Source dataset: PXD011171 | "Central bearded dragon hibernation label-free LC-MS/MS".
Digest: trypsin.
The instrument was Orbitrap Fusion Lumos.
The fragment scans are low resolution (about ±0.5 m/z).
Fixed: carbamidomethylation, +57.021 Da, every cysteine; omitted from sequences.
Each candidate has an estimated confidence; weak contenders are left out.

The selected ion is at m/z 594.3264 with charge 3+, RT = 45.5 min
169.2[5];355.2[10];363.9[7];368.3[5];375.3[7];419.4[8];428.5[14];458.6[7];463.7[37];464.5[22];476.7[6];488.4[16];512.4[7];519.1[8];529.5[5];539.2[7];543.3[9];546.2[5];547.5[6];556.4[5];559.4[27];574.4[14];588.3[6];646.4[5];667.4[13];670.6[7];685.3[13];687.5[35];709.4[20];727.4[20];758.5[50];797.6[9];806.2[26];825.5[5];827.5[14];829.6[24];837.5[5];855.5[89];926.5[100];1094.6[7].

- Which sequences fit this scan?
  AVTRDPSQPAAQALLSR
Confidence: very high
Lower-ranked matches: none close

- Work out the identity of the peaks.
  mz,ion
355.2,b7-H2O++
375.3,y3
419.4,b8-H2O++
428.5,b8++
463.7,y9++
476.7,b9++
488.4,y4
512.4,b10++
519.1,y10-H2O++
543.3,b5
559.4,y5
588.3,precursor-H2O+++
687.5,y6
709.4,b7-H2O
727.4,b7
758.5,y7
806.2,y15++
827.5,a8
829.6,y8
837.5,b8-H2O
855.5,b8 or y16++
926.5,y9
1094.6,b11

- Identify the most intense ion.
  The annotation at m/z 926.5 is y9, which stands for the last 9 residues (PAAQALLSR), charge 1+.